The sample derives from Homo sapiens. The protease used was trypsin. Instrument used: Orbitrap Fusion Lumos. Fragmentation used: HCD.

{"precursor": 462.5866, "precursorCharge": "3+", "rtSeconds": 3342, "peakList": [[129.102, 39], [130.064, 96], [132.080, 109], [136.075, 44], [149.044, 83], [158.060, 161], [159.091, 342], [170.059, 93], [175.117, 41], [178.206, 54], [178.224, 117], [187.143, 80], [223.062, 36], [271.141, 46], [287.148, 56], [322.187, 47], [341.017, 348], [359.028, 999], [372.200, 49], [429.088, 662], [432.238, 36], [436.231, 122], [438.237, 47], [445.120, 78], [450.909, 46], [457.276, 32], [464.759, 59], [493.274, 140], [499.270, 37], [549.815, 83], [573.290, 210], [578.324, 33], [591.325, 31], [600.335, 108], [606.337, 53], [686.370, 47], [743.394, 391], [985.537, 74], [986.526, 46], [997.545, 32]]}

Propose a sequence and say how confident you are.
WTLK(gg)GIHNFR
Match probability: 99%
Close rivals: -

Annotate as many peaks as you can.
175.117 → y1
322.187 → y2
436.231 → y3
573.290 → y4
287.148 → y4++
686.370 → y5
743.394 → y6
372.200 → y6++
985.537 → y7
493.274 → y7++
549.815 → y8++
600.335 → y9++
591.325 → y9-H2O++
457.276 → internal TLK(gg)
159.091 → imm(W)